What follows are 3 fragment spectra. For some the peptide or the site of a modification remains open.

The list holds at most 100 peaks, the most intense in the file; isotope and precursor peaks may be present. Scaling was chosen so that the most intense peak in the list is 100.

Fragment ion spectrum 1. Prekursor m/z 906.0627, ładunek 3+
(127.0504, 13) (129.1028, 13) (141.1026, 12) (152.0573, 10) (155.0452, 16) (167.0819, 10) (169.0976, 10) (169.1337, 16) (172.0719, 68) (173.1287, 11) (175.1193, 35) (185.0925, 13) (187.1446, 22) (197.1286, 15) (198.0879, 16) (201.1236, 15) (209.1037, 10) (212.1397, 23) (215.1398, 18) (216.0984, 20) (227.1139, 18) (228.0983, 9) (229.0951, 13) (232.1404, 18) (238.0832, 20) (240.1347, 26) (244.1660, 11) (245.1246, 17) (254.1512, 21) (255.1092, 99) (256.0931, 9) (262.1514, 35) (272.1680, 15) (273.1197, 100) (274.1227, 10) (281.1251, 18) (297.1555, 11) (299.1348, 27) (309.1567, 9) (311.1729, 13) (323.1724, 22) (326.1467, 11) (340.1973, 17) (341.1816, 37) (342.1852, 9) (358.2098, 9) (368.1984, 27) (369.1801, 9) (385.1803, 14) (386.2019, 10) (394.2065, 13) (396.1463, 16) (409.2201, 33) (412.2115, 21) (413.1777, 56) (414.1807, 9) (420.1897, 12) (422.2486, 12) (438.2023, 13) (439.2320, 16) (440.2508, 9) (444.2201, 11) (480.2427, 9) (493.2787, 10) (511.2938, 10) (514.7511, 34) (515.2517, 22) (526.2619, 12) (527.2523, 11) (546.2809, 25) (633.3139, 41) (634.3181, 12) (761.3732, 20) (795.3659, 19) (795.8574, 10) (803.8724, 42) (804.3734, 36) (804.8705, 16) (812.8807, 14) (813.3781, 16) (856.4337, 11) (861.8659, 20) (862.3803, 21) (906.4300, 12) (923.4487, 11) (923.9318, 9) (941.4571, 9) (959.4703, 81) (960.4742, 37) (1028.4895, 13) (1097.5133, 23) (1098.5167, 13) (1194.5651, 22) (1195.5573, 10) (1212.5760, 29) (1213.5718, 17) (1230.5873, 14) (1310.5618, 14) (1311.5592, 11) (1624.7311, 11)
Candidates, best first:
1) GNTLASIAS(ph)VPSNNPSS(ph)PTQSHFSR (confidence 90%)
2) GNTLAS(ph)IASVPSNNPSS(ph)PTQSHFSR (confidence 5%)
PTMs: phosphorylation on S9 and phosphorylation on S17 | Precursor mass error: -1.0 ppm
Assignments (first sequence): 155.05: b2-NH3, 167.08: int. PS-H2O, 169.13: int. VP-CO, 172.07: b2, 173.13: int. SI-CO, 175.12: y1, 185.09: int. PS, 187.14: int. TL-CO, 197.13: int. VP, 198.09: int. NT-H2O, 201.12: int. SI, 215.14: int. TL, 216.10: int. NT, 229.10: int. NN, 245.12: a3, 255.11: b3-H2O, 256.09: b3-NH3, 262.15: y2, 273.12: b3, 274.12: b3 isotope, 281.13: int. PSN-H2O, 299.13: int. PSN, 326.15: int. NNP, 358.21: a4, 369.18: b4-NH3, 386.20: b4, 409.22: y3, 413.18: int. PSNN, 414.18: int. PSNN isotope, 439.23: b5-H2O, 480.24: y8++, 514.75: y9-H3PO4++, 515.25: y9-H3PO4++ isotope, 526.26: b6-H2O, 527.25: b6-NH3, 546.28: y4, 633.31: y5, 634.32: y5 isotope, 761.37: y6, 812.88: y15-H3PO4++, 813.38: y15-H3PO4++ isotope, 861.87: y15++, 862.38: y15++ isotope, 941.46: y8-H2O, 959.47: y8, 960.47: y8 isotope, 1028.49: y9-H3PO4, 1212.58: y11-H3PO4, 1213.57: y11-H3PO4 isotope, 1310.56: y11, 1311.56: y11 isotope

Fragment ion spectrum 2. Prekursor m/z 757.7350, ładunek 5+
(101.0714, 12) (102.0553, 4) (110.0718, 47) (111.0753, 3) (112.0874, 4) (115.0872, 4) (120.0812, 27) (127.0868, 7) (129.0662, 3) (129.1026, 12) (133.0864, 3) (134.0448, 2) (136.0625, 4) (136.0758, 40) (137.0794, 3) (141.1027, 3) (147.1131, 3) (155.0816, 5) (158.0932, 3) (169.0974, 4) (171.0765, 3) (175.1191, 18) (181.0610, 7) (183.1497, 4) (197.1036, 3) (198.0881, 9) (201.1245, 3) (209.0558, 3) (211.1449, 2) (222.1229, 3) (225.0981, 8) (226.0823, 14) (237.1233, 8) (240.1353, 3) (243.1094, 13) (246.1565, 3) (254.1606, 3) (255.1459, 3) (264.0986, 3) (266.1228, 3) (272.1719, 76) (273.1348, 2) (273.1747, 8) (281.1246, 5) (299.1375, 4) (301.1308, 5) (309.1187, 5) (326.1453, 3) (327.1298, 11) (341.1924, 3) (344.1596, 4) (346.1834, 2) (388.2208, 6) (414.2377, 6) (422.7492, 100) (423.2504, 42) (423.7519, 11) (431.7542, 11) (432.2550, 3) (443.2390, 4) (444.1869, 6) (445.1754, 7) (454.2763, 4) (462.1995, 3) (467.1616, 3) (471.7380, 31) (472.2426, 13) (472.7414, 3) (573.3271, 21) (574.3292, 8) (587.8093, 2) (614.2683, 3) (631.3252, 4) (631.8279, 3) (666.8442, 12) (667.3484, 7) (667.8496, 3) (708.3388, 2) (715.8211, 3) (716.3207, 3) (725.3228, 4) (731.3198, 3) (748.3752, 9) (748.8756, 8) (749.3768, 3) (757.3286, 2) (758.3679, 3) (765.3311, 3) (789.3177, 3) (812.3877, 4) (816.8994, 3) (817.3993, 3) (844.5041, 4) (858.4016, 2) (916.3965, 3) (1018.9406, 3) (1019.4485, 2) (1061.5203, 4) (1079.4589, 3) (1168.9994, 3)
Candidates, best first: no confident match

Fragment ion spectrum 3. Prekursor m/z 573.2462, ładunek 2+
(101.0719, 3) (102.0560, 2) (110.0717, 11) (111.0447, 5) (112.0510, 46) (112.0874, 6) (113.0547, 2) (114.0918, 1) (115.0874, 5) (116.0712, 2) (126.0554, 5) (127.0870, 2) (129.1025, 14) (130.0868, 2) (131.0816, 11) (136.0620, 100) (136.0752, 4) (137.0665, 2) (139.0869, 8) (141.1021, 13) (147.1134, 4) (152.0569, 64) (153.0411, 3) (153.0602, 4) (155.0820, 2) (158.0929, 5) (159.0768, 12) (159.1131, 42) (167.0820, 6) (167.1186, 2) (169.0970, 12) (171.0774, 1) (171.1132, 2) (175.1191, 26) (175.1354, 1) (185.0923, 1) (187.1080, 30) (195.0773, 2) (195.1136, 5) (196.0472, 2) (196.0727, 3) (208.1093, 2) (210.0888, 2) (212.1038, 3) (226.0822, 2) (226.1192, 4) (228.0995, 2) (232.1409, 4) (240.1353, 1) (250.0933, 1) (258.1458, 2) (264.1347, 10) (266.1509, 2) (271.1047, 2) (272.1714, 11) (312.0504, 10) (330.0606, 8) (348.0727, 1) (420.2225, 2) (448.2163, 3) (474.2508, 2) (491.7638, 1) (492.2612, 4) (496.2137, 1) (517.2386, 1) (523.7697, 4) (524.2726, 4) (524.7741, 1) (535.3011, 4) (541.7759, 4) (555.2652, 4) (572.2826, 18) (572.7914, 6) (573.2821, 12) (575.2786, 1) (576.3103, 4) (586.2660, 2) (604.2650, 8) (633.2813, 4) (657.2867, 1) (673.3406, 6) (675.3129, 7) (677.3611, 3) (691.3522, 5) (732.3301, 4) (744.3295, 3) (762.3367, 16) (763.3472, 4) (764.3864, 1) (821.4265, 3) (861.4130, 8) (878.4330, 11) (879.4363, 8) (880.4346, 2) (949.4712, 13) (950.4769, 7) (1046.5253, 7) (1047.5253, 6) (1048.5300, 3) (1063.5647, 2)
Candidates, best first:
1) SVVSASS(ph)ASDR (confidence 35%)
2) SVVS(ph)ASSASDR (confidence 30%)
3) SVVSAS(ph)SASDR (confidence 30%)
Assignments (first sequence): 112.09: imm(R-NH3), 158.09: y1-NH3, 159.11: a2, 169.10: b2-H2O, 175.12: y1, 187.11: b2, 240.14: int. VSA-H2O, 258.15: int. VSA, 448.22: y4, 517.24: y5-H3PO4, 604.27: y6-H3PO4, 675.31: y7-H3PO4, 762.34: y8-H3PO4, 763.35: y8-H3PO4 isotope, 861.41: y9-H3PO4

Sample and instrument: The biological source of the sample is Neurospora crassa. The data come from Q Exactive.